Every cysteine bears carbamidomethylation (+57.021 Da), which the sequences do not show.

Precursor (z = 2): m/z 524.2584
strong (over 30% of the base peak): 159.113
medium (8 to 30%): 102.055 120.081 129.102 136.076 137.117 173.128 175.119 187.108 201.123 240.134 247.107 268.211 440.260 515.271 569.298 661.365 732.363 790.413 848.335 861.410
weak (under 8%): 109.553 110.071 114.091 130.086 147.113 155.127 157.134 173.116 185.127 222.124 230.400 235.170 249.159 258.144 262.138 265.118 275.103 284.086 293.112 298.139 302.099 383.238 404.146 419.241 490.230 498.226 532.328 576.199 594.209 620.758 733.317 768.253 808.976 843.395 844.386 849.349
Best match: WAEEQEKK (possible) or SVEVAQDGSR (unlikely)
Fragment ions for the leading candidate: immonium E at 102.055; y1-H2O at 129.102; y1-NH3 at 130.086; y1 at 147.113; y4-NH3 2+ at 258.144; y5 at 661.365

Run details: The specimen is from Homo sapiens. Recorded for this sample: material: formalin-fixed paraffin-embedded tumor tissue; clinical group: diffuse large B-cell lymphoma; mixed: patient tumor and super-SILAC cell line standard; extract: tryptic peptides, strong anion exchange fractionation. Fragmentation used: HCD.